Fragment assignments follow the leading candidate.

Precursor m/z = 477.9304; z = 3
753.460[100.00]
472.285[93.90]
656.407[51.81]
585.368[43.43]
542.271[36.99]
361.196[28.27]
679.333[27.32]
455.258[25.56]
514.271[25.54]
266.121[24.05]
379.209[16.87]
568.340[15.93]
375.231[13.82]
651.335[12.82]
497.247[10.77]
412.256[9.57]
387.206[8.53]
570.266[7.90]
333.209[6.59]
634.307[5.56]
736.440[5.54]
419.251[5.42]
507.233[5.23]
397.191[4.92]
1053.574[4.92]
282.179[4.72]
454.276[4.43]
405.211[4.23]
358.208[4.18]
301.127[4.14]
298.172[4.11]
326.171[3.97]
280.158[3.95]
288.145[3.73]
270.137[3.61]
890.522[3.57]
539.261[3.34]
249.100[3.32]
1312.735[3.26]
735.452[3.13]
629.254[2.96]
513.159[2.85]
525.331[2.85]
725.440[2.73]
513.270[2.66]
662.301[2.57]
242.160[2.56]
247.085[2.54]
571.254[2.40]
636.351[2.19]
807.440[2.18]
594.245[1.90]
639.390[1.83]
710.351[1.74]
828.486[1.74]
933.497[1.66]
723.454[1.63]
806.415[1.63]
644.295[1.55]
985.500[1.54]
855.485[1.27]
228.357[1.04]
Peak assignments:
* 249.100 = b2-NH3
* 266.121 = b2
* 282.179 = internal PAL
* 301.127 = internal YH
* 358.208 = y3-NH3
* 361.196 = b3-H2O
* 375.231 = y3
* 379.209 = b3
* 405.211 = internal QLY
* 454.276 = y4-H2O
* 455.258 = y4-NH3
* 472.285 = y4
* 542.271 = b4
* 568.340 = y5-NH3
* 585.368 = y5
* 639.390 = y6-NH3
* 651.335 = a5
* 656.407 = y6
* 662.301 = b5-NH3
* 679.333 = b5
* 735.452 = y7-H2O
* 736.440 = y7-NH3
* 753.460 = y7
* 890.522 = y8
* 1053.574 = y9
Peptide candidates: {"HQLYHPALPSLR": "99%"}
Molecular formula: C66H102N20O16
Precursor mass error: -6.2 ppm
Explained intensity: 77%
Cleavages seen: 8 of 11
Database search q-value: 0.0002
Neutral mass: 1430.769 Da

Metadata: The origin of the sample is Mus musculus. Sample conditions: material: sperm from caudal epididymis; time: 8 weeks old; multiplexed genotypes: Tmem232 knockout and wild type. Proteolysis: trypsin. Instrument used: timsTOF Pro. Fragment peaks have been charge-reduced to 1+ wherever their charge could be determined.